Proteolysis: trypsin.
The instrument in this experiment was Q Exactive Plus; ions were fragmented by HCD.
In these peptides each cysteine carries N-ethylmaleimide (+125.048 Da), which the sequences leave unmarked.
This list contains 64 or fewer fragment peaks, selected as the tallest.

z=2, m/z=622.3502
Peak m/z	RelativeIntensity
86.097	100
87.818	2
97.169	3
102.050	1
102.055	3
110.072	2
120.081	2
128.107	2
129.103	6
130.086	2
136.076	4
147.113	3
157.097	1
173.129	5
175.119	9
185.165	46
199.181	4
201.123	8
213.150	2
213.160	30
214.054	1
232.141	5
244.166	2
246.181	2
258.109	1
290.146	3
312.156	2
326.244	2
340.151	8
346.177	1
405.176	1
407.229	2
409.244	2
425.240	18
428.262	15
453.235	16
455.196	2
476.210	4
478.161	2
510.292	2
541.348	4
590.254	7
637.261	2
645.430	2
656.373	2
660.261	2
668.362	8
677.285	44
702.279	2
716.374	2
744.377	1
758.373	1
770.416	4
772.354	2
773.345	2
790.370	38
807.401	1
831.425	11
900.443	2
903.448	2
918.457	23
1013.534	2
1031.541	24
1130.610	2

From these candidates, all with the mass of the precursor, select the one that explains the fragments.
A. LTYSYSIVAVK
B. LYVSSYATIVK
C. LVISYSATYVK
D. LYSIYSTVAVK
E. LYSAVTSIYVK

Best fit: C
Matches (b and y ions) = 3 for A, 3 for B, 11 for C, 3 for D and 4 for E.

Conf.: 99%
Ion assignments:
86.097  Imm-L/I
185.165  a2
213.160  b2
1031.541  y9
918.457  y8
831.425  y7
668.362  y6
201.123  internal-IS
129.103  y1-H2O
173.129  internal-IS-CO
136.076  Imm-Y
147.113  y1
1130.610  y10
409.244  y3
130.086  y1-NH3
246.181  y2
1013.534  y9-H2O
510.292  y4
900.443  y8-H2O
326.244  b3